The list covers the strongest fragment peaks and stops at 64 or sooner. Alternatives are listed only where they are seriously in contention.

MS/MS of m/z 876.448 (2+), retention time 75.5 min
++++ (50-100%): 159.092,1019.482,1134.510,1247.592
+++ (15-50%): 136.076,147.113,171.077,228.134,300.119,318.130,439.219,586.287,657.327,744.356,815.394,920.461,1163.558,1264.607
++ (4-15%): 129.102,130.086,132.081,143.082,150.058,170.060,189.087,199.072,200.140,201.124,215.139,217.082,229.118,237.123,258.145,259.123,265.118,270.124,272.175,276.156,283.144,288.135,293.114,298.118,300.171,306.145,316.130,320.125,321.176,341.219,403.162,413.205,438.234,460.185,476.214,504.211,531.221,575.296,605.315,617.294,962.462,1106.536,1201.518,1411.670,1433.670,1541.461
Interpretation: LNLFTGWTDVELSEK (prob. 0.75); LNLFTGWTDVDLTEK (prob. 0.25)
More than one sequence is compatible with the scan.
Observed mass: 1750.881 Da
What each peak is, assuming the first:
129.102  y1-H2O
130.086  y1-NH3
147.113  y1
159.092  immonium W
200.140  a2
228.134  b2
258.145  y2-H2O
276.156  y2
288.135  int(FTG-H2O)
306.145  int(FTG)
341.219  b3
403.162  int(WTD)
460.185  int(GWTD)
605.315  y5
920.461  y8
1106.536  y9
1163.558  y10
1264.607  y11
1411.670  y12
Probable co-eluting peptide: TSEWLDGFASAFYEK (2+), giving b2 189.087, b3 318.130, y3 439.219, b4 504.211, y4 586.287, b5 617.294, y5 657.327, y6 744.356, y7 815.394, y8 962.462, y9 1019.482, y10 1134.510, y11 1247.592, y12 1433.670

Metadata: The sample: organism: Treponema phagedenis; material: cell pellet. The enzyme used for digestion was trypsin. Note that the instrument was Q Exactive.